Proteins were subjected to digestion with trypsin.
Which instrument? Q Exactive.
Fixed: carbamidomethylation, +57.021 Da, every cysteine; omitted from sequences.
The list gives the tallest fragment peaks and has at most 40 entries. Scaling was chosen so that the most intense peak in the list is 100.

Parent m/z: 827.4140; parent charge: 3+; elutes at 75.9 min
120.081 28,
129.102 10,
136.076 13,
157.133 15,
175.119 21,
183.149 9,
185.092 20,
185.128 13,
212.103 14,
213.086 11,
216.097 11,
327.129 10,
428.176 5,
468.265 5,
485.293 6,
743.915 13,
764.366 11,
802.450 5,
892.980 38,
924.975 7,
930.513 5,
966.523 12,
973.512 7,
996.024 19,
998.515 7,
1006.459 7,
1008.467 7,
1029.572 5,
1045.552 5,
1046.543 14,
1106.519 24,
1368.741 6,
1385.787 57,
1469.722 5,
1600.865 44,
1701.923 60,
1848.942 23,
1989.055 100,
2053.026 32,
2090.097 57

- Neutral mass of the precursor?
  (m/z − 1.00728) × 3 = 2479.220 Da.

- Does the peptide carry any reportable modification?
  Yes. To be listed: oxidation on M7.

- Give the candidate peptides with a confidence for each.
  DPNTGFM(ox)TNTPLEVFTITPGRR
Confidence: 0.99
Alternatives: none close

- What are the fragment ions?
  {"y18-CH4SO": 1989.055, "y15": 1701.923, "y19-CH4SO": 2090.097, "y12": 1385.787, "y14": 1600.865, "y16-CH4SO++": 892.980, "y18": 2053.026, "Imm-F": 120.081, "y16": 1848.942, "y1": 175.119, "a2": 185.092, "int. PN": 212.103, "y13++": 743.915, "b2": 213.086, "int. NT": 216.097, "b3": 327.129, "y16++": 924.975, "y17++": 998.515, "y4": 485.293, "y12-NH3": 1368.741, "y4-NH3": 468.265, "y8-NH3": 930.513, "b4": 428.176, "y9-NH3": 1029.572}